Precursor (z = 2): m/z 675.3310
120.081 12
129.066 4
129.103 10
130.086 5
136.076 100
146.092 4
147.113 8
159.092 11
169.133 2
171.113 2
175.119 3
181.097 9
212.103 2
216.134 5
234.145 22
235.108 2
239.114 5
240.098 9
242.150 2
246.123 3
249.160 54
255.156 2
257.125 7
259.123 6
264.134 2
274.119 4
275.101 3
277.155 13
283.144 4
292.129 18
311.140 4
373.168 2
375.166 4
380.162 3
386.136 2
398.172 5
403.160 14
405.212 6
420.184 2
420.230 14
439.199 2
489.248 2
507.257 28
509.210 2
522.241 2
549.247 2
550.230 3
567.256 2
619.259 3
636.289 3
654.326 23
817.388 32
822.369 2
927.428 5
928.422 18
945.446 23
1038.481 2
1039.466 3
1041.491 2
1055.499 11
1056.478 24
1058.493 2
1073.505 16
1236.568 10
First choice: IYQQYFSWSK, probability 99%
Modifications: none
Formula: C66H88N14O17
Theoretical neutral mass: 1348.6452 Da
Error: +1.7 ppm
Bond coverage: 8 of 9
From protein: Methane monooxygenase (MELA_03065, A0A564ZMU9)
Position in protein: 43-52
Residues the ladder does not order: S7-W8
Peaks accounted for: 147.113: y(1), 234.145: y(2), 507.257: y(4), 654.326: y(5), 817.388: y(6), 945.446: y(7), 1073.505: y(8), 1236.568: y(9), 277.155: b(2), 405.212: b(3), 129.103: y(1)-H2O, 130.086: y(1)-NH3, 216.134: y(2)-H2O, 489.248: y(4)-H2O, 927.428: y(7)-H2O, 928.422: y(7)-NH3, 1055.499: y(8)-H2O, 1056.478: y(8)-NH3, 249.160: a(2), 235.108: internal FS, 246.123: internal SW-CO, 257.125: internal QQ, 264.134: internal YQ-CO, 274.119: internal SW, 283.144: internal YF-CO, 292.129: internal YQ, 311.140: internal YF, 380.162: internal YFS-H2O, 398.172: internal YFS, 439.199: internal QYF, 567.256: internal QQYF, 120.081: imm. F, 136.076: imm. Y, 159.092: imm. W

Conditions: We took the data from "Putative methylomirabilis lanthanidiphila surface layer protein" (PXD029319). Sample origin: Candidatus Methylomirabilis lanthanidiphila. The study asks what gives Methylomirabilis lanthanidiphila its polygonal cell shape and identifies its surface layer (S-layer) protein. S-layer patches were enriched from an anaerobic methane-oxidizing bioreactor enrichment culture by SDS boiling and ultracentrifugation, then digested in solution and analysed by shotgun proteomics, including a check for glycosylation. The sample: material: enriched S-layer patches from bioreactor enrichment culture; medium: nitrite mineral medium with methane; extract: S-layer enrichment (SDS boiling, ultracentrifugation). Protease for the digest: trypsin. The measurements were made on Q Exactive.